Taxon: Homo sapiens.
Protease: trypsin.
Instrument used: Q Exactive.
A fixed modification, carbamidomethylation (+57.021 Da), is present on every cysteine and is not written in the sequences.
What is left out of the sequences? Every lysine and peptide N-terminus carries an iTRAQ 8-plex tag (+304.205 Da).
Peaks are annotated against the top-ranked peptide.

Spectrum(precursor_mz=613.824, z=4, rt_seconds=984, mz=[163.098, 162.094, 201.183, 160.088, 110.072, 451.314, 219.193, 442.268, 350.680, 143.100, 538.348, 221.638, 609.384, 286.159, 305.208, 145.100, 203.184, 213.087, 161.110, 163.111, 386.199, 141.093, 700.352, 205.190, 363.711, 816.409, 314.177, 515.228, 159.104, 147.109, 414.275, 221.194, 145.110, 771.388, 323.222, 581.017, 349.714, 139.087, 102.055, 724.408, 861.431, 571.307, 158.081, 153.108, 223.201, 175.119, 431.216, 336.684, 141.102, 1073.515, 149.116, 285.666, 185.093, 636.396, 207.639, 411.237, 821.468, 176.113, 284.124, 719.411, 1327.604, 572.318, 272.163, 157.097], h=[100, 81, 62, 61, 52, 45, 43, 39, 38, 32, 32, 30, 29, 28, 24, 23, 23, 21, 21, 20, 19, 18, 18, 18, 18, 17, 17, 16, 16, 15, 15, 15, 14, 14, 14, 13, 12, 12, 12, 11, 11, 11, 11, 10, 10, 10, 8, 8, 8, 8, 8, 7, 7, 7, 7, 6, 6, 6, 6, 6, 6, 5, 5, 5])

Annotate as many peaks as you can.
y1 (451.314) | y2 (538.348) | y3 (609.384) | y4 (724.408) | y5 (821.468) | y5 2+ (411.237) | b1 (442.268) | b1 2+ (221.638) | b2 (571.307) | b2 2+ (286.159) | b3 (700.352) | b3 2+ (350.680) | b4 (771.388) | b4 2+ (386.199) | b12 2+ (816.409) | a1 (414.275) | int. PN[Deamidated]A (284.124) | imm E (102.055) | imm H (110.072) | tag ion (305.208)

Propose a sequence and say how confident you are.
1. HEEAPGHRPTTNPN[Deamidated]ASK, probability 0.99

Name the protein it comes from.
Cysteine and glycine-rich protein 1 (CSRP1, P21291), residues 92 to 108.

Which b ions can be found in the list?
b1, b2, b3, b4 and b12.

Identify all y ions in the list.
y1, y2, y3, y4 and y5.

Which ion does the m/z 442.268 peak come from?
m/z 442.268 = b1; the first residue (H), charge 1+.